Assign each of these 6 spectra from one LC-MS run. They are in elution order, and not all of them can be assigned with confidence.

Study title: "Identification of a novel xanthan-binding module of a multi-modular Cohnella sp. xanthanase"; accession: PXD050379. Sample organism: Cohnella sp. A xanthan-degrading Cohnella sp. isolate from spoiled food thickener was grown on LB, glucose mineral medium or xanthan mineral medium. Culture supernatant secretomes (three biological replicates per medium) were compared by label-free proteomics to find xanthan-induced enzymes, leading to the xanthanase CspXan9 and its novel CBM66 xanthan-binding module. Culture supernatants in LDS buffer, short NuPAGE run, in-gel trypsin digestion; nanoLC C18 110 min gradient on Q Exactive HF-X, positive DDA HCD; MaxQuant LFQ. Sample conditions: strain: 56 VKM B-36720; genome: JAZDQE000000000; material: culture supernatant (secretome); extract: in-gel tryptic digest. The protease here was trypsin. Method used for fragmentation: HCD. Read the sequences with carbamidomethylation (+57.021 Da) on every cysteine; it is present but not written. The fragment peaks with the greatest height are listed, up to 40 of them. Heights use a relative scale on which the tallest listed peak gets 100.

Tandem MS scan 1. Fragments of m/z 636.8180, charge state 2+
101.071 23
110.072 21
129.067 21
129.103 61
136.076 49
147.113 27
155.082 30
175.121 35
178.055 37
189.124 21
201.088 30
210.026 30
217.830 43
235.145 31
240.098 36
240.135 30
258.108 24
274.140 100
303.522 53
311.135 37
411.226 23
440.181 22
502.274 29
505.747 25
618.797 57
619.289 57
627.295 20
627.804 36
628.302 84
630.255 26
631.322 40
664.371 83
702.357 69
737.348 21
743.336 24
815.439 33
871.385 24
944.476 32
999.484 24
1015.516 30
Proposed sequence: EQAELAEQQAR (confidence 0.99)
Labelled peaks:
| m/z | ion |
|---|---|
| 101.071 | imm(Q) |
| 175.121 | y1 |
| 240.098 | b2-H2O |
| 258.108 | b2 |
| 311.135 | b3-H2O |
| 440.181 | b4-H2O |
| 502.274 | y4 |
| 627.804 | prec-H2O 2+ |
| 628.302 | prec-NH3 2+ |
| 631.322 | y5 |
| 702.357 | y6 |
| 815.439 | y7 |
| 944.476 | y8 |
| 1015.516 | y9 |

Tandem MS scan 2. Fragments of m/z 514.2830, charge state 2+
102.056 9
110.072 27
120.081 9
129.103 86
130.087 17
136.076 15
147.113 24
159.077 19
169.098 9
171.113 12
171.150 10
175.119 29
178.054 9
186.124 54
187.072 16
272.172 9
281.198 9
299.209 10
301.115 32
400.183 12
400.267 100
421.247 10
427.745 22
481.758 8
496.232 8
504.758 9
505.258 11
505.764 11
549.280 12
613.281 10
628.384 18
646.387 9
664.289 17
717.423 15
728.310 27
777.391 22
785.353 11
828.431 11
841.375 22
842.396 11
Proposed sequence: DANVIDPRK (confidence 0.70)
Labelled peaks:
| m/z | ion |
|---|---|
| 129.103 | y1-H2O |
| 130.087 | y1-NH3 |
| 147.113 | y1 |
| 159.077 | a2 |
| 187.072 | b2 |
| 301.115 | b3 |
| 400.183 | b4 |
| 400.267 | y3 |
| 421.247 | y7 2+ |
| 505.764 | prec-NH3 2+ |
| 628.384 | y5 |

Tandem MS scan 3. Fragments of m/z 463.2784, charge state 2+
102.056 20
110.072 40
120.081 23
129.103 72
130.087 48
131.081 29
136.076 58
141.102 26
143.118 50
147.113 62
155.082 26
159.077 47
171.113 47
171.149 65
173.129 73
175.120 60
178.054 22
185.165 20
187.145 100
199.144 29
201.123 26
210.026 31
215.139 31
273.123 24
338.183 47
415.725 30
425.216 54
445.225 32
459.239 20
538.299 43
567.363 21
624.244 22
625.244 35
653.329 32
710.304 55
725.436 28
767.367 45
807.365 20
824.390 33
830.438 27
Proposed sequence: TVTGLAHVK (confidence 0.45)
Labelled peaks:
| m/z | ion |
|---|---|
| 110.072 | imm(H) |
| 129.103 | y1-H2O |
| 130.087 | y1-NH3 |
| 147.113 | y1 |
| 173.129 | a2 |
| 201.123 | b2 |
| 567.363 | y5 |
| 725.436 | y7 |

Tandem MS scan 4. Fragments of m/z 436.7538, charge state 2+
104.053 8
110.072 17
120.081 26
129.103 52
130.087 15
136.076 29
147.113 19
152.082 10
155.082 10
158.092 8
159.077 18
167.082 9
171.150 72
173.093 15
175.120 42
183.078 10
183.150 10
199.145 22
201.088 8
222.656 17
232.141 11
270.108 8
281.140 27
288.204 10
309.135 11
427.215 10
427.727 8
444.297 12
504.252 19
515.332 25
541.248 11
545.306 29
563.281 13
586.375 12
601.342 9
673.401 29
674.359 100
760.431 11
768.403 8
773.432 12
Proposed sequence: VVGLNAGSR (confidence 0.70)
Labelled peaks:
| m/z | ion |
|---|---|
| 158.092 | y1-NH3 |
| 171.150 | a2 |
| 175.120 | y1 |
| 199.145 | b2 |
| 504.252 | y5 |
| 674.359 | y7 |
| 773.432 | y8 |

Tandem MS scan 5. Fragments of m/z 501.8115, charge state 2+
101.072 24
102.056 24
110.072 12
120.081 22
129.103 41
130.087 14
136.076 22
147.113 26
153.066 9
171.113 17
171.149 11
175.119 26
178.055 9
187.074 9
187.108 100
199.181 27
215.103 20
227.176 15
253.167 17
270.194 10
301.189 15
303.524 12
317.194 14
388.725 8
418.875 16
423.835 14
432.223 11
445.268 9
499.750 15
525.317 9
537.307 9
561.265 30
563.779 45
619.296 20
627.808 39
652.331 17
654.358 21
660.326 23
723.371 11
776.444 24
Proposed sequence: LLLEHHLK (confidence 0.55)
Labelled peaks:
| m/z | ion |
|---|---|
| 102.056 | imm(E) |
| 110.072 | imm(H) |
| 129.103 | y1-H2O |
| 130.087 | y1-NH3 |
| 147.113 | y1 |
| 199.181 | a2 |
| 227.176 | b2 |
| 388.725 | y6 2+ |
| 445.268 | y7 2+ |
| 776.444 | y6 |

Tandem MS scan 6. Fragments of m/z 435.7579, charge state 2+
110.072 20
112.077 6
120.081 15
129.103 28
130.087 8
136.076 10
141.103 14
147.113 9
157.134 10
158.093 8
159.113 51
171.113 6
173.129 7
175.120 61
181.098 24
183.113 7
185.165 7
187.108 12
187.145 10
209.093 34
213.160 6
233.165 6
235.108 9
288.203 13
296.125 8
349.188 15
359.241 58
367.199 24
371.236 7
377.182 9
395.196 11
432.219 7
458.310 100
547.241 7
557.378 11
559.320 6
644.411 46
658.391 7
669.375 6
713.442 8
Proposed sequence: EPSVVALR (confidence 0.99)
Labelled peaks:
| m/z | ion |
|---|---|
| 158.093 | y1-NH3 |
| 159.113 | int. SV-CO |
| 171.113 | int. VA |
| 175.120 | y1 |
| 187.108 | int. SV |
| 209.093 | b2-H2O |
| 288.203 | y2 |
| 296.125 | b3-H2O |
| 359.241 | y3 |
| 371.236 | y7 2+ |
| 395.196 | b4-H2O |
| 458.310 | y4 |
| 557.378 | y5 |
| 644.411 | y6 |